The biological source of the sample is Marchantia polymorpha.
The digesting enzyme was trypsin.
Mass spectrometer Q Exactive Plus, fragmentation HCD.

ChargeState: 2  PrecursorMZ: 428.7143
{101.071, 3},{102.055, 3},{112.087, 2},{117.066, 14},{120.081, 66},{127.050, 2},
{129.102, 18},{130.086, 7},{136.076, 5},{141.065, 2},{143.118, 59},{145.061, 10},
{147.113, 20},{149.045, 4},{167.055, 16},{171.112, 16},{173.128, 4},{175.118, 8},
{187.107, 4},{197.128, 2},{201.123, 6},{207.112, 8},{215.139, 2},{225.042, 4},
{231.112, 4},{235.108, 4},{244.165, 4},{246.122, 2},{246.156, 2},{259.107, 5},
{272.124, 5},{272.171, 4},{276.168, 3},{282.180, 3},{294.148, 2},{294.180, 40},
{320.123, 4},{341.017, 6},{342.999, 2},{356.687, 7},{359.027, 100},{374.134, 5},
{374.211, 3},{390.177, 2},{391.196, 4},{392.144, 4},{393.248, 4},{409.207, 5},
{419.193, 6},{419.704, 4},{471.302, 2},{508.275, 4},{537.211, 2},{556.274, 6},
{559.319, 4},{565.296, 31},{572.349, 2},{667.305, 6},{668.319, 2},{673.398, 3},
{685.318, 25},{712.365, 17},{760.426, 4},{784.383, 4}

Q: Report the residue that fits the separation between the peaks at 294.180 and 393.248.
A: The gap is 99.068, which matches valine (V), residue mass 99.068.

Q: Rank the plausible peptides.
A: {"GSFGDVFK": 0.99}

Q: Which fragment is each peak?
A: 147.113 [y1], 294.180 [y2], 393.248 [y3], 508.275 [y4], 565.296 [y5], 712.365 [y6], 356.687 [y6^2], 145.061 [b2], 129.102 [y1-18], 130.086 [y1-17], 276.168 [y2-18], 391.196 [y7-18^2], 127.050 [b2-18], 117.066 [a2], 419.704 [precursor-18^2], 272.124 [internal GDV], 320.123 [internal FGD], 419.193 [internal FGDV], 120.081 [F immonium]

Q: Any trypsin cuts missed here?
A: Count: 0.

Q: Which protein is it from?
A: non-specific serine/threonine protein kinase (AXG93_2587s1440, A0A176WQP5), residues 111 to 118; the same sequence is also encoded elsewhere (other genes: 1).